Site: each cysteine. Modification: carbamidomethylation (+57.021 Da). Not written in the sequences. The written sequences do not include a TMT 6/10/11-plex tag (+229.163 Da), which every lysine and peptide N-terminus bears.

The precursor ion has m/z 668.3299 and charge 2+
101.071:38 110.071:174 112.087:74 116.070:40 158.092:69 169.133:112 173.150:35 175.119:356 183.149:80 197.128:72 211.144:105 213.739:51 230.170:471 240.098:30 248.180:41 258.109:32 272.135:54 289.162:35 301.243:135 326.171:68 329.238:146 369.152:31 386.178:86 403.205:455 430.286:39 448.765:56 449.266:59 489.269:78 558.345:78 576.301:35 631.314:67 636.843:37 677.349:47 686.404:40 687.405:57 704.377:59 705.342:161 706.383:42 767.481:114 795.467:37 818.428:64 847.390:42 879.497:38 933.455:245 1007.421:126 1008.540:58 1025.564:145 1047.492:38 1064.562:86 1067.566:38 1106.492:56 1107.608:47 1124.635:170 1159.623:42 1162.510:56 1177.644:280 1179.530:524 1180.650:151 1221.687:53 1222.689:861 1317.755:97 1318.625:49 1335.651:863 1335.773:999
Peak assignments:
  175.119 y_1 +R
  289.162 y_2 +N
  403.205 y_3 +N
  631.314 y_5 +LD
  847.390 y_7 +SE
  1007.421 y_8 +C
  329.238 b_1 +V
  489.269 b_2 +C
  576.301 b_3 +S
  705.342 b_4 +E
  818.428 b_5 +L
  933.455 b_6 +D
  1047.492 b_7 +N
  158.092 y_1-NH3
  272.135 y_2-NH3
  386.178 y_3-NH3
  301.243 a_1
  677.349 a_4
  1335.651 p
  112.087 R-NH3 immonium
  230.170 tag ion
Best candidate: VCSELDNNR (99%)
PTMs: only the fixed ones
Formula: C50[13C]4H91N16[15N]O20S
Error: +0.1 ppm
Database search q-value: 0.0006
Source protein: Epidermal growth factor receptor substrate 15 (EPS15, P42566)
Taxon: Homo sapiens
Precursor neutral mass: 1334.645 Da
Stretches of unproven order: none

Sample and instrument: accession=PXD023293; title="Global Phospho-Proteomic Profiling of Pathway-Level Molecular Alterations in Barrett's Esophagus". In terms of species, the sample is from Homo sapiens. Experimental condition: material: esophageal biopsy; multiplexed: Barrett's esophagus, paired adjacent normal and non-Barrett's control biopsies. Protease for the digest: trypsin. Measured on Q Exactive HF-X. Where isotope peaks gave a fragment's charge, it was converted to its singly charged m/z.